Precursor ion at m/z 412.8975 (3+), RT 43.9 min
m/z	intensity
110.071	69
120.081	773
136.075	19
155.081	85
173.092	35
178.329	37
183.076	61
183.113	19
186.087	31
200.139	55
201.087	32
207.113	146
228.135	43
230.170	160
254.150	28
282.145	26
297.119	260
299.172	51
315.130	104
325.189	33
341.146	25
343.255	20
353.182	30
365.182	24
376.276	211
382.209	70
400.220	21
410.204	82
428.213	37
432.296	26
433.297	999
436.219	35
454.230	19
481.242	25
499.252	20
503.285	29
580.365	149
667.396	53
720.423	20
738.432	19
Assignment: EANLAASFGK(+229.16) (prob. 99%)
Modifications: a TMT 6/10/11-plex tag on K10 | Chemical formula: C52[13C]4H90N13[15N]O17 | Monoisotopic mass: 1235.6713 Da | Precursor error: -0.5 ppm | Bond coverage: 8 of 9 | From protein: Dihydrolipoyl dehydrogenase, mitochondrial (DLD, P09622) | Protein's organism: Homo sapiens | Measured neutral mass: 1235.671 Da | Order taken from the database: E1-A2
Marked peaks: 376.28 = y1 +K(+229.16); 433.30 = y2 +G; 580.37 = y3 +F; 667.40 = y4 +S; 738.43 = y5 +A; 201.09 = b2 +EA; 315.13 = b3 +N; 428.21 = b4 +L; 499.25 = b5 +A; 720.42 = y5-H2O; 183.08 = b2-H2O; 297.12 = b3-H2O; 410.20 = b4-H2O; 481.24 = b5-H2O; 173.09 = a2; 400.22 = a4; 186.09 = int(AN); 200.14 = int(NL-CO); 228.14 = int(NL); 299.17 = int(ANL); 120.08 = imm F; 230.17 = tag ion

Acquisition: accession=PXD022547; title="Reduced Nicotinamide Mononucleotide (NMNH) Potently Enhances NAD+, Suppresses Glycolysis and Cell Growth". Taxonomy: Homo sapiens. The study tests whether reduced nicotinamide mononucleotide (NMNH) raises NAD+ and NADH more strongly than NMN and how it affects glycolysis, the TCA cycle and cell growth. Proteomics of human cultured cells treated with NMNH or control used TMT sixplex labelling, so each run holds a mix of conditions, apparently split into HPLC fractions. Conditions of this sample: material: cultured cells. The proteins underwent trypsin digestion. For these measurements the instrument was Orbitrap Fusion Lumos and fragmentation was done by HCD.